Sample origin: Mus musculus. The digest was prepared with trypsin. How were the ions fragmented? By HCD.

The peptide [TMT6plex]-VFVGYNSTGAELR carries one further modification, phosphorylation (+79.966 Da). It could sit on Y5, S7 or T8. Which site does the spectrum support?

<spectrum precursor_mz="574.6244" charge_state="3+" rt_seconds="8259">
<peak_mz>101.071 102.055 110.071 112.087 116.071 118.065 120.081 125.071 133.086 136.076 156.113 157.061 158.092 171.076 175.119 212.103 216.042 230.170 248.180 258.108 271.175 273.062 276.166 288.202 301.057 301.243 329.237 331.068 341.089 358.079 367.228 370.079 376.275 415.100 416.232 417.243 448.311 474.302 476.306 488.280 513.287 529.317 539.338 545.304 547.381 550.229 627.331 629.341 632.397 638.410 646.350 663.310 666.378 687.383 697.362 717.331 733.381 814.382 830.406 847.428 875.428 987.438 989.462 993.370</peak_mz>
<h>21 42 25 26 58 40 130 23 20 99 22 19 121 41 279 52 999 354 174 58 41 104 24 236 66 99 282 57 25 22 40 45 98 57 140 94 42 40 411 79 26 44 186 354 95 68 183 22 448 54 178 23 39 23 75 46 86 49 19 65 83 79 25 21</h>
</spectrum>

The location is Y5: [TMT6plex]-VFVGY[Phospho]NSTGAELR. A fit to y7 at 733.381, y8 at 847.428 and b5 at 875.428 is obtained with Y5 and not with S7. Checked against y6 at 646.350, y7 at 733.381 and b5 at 875.428: Y5 fits, no fit for T8.

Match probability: 99%
Labelled peaks: 102.055 = imm. E, 112.087 = imm. R-NH3, 120.081 = imm. F, 136.076 = imm. Y, 158.092 = y1-NH3, 175.119 = y1, 216.042 = imm. Y(ph), 230.170 = intact tag, 258.108 = int(GAE), 271.175 = y2-NH3, 273.062 = int(GY[Phospho]-CO), 288.202 = y2, 301.057 = int(GY[Phospho]), 301.243 = a1, 329.237 = b1, 358.079 = int(Y[Phospho]N), 415.100 = int(GY[Phospho]N), 417.243 = y3, 448.311 = a2, 476.306 = b2, 488.280 = y4, 545.304 = y5, 547.381 = a3, 632.397 = b4, 646.350 = y6, 733.381 = y7, 830.406 = y8-NH3, 847.428 = y8, 875.428 = b5, 989.462 = b6